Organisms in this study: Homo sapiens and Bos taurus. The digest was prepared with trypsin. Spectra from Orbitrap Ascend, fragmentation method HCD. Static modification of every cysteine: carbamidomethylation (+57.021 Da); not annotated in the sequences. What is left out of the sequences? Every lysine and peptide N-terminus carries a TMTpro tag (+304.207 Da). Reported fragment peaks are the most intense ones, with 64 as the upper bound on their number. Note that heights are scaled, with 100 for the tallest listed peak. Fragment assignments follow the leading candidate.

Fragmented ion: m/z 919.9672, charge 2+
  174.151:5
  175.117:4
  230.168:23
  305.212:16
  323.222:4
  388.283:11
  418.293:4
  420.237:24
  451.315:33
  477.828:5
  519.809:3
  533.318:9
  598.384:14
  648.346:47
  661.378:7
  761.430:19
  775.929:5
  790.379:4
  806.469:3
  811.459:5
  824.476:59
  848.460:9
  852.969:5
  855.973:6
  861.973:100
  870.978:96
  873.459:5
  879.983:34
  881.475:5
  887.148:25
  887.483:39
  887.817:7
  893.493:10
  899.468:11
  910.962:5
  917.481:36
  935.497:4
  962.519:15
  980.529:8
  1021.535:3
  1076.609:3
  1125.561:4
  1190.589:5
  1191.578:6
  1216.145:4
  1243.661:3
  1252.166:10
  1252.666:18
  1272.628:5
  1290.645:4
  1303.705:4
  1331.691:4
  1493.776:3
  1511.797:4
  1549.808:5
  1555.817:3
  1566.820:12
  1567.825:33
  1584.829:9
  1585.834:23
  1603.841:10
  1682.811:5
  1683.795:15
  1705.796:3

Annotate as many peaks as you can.
870.978 (precursor-H3PO4++); 824.476 (y4); 648.346 (b3); 917.481 (b6-H3PO4); 451.315 (y1); 420.237 (b1); 761.430 (b4); 305.212 (cleaved tag); 598.384 (y2); 893.493 (y5-H3PO4); 533.318 (b2); 848.460 (b5); 980.529 (y6-H3PO4); 1191.578 (y7); 910.962 (precursor-H2O++); 1290.645 (b9-H3PO4); 806.469 (y4-H2O)

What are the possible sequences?
#1 DIDISS[+79.9663]PEFK (prob. 99%)

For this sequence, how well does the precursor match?
With a calculated m/z of 919.9753, the error comes to -8.8 ppm.

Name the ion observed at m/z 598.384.
Peak at m/z 598.384, assigned y2: the last 2 residues (FK), charge 1+.